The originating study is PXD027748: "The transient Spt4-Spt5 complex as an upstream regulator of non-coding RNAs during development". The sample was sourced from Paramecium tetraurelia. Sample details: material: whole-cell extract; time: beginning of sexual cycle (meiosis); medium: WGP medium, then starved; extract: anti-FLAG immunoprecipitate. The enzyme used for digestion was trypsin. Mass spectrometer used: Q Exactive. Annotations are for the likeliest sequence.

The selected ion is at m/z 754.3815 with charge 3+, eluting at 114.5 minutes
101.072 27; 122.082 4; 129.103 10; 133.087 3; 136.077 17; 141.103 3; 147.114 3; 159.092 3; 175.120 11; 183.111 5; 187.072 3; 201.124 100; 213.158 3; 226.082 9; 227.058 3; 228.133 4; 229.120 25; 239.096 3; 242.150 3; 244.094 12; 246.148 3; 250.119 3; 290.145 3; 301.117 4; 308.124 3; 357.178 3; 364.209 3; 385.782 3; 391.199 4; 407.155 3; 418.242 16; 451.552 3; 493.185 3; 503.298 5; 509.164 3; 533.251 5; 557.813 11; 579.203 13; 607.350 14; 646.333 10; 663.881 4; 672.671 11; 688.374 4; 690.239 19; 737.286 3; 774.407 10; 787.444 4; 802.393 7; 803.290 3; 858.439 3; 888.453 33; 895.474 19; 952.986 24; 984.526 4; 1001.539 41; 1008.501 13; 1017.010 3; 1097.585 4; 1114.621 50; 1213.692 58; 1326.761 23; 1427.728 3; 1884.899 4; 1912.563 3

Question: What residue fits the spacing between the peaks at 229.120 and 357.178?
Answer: The spacing of 128.058 matches glutamine (Q), whose residue mass is 128.059.

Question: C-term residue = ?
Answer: It is arginine (R).

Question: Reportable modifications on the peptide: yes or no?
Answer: No, there is none to report.

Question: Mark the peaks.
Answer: 101.072: Q immonium, 136.077: Y immonium, 175.120: y1, 187.072: int(GE), 201.124: a2, 213.158: int(IV), 228.133: int(LN), 229.120: b2, 242.150: int(LQ), 244.094: int(QD), 290.145: y2, 301.117: int(QDG), 357.178: b3, 391.199: int(NYI), 407.155: int(ENY), 418.242: y3, 557.813: y9++, 607.350: y10++, 663.881: y11++, 774.407: y6, 858.439: y14-NH3++, 888.453: y7, 895.474: y15++, 952.986: y16++, 984.526: y8-NH3, 1001.539: y8, 1008.501: y17-NH3++, 1017.010: y17++, 1097.585: y9-NH3, 1114.621: y9, 1213.692: y10, 1326.761: y11

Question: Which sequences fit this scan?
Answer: {"DLQDGENYIVLLNQLDKDR": 0.99}

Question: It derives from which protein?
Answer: Calponin-homology (CH) domain-containing protein (GSPATT00019178001, A0DPM9), residues 198 to 216; number of other genes with the same peptide: 1.